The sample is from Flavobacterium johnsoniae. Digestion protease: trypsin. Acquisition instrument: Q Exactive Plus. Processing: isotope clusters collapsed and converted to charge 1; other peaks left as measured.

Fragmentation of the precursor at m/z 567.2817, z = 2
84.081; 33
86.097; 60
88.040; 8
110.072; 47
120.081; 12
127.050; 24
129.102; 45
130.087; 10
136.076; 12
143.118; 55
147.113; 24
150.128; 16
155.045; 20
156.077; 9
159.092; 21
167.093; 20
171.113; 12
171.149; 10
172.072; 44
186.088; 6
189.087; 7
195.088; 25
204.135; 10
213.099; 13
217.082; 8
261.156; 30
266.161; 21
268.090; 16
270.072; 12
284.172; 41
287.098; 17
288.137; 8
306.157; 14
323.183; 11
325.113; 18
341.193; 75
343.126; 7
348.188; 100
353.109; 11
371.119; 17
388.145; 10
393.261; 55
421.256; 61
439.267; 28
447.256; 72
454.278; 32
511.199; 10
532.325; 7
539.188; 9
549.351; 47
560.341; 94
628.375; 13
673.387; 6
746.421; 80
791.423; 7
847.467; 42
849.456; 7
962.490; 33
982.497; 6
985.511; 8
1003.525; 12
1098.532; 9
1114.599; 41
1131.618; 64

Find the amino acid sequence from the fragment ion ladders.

Neutral mass 1132.549 Da (precursor m/z 567.2817, 2+).

With water plus a proton (19.018) as the starting point, the y ladder from the C-terminus reads:
y1 147.113: +128.095 = K
y2 204.135: +57.022 = G
y3 261.156: +57.021 = G
y4 348.188: +87.032 = S
y5 447.256: +99.068 = V
y6 560.341: +113.085 = L/I
y7 746.421: +186.080 = W
y8 847.467: +101.046 = T
y9 962.490: +115.023 = D
From the last y ion up to MH+: 171.07 = a gap, perhaps G + N

Stepping through the b ions from the N-terminus, beginning from a proton (1.007):
b2 172.072: +171.065 = a gap, perhaps G + N
b3 287.098: +115.026 = D
b4 388.145: +101.047 = T

Together the steps give {171.065}DTWLVSGGK, with each open stretch written as its mass. Each L may be isoleucine.

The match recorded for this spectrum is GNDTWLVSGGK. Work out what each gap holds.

171.065 Da is GN, whose residues add up to 171.064.
Peptide mass: 1132.551 Da (calculated).

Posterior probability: 0.99
Annotation:
  348.188 y4
  560.341 y6
  746.421 y7
  447.256 y5
  86.097 imm(L/I)
  129.102 y1-H2O
  172.072 b2
  847.467 y8
  84.081 imm(K-NH3)
  962.490 y9
  261.156 y3
  147.113 y1
  159.092 imm(W)
  155.045 b2-NH3
  287.098 b3
  371.119 b4-NH3
  270.072 b3-NH3
  130.087 y1-NH3
  204.135 y2
  388.145 b4
  88.040 imm(D)
  288.137 TW internal
  217.082 DT internal
  189.087 DT-CO internal